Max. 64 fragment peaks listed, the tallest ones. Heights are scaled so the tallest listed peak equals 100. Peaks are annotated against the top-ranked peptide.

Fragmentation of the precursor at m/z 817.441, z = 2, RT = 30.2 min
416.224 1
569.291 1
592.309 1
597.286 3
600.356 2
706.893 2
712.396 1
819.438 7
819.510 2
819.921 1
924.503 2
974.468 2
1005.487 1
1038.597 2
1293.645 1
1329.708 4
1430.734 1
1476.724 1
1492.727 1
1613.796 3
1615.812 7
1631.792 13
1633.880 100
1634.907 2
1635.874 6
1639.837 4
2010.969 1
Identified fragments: no ion series assigned
Peptide: unknown
Observed mass: 1632.867 Da

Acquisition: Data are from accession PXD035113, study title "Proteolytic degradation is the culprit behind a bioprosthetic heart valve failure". The sample derives from Homo sapiens. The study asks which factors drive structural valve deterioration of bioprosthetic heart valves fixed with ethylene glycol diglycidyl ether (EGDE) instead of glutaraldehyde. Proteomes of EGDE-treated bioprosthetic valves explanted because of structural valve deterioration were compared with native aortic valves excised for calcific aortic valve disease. Peptides were generated by digestion with trypsin. MS used: maXis.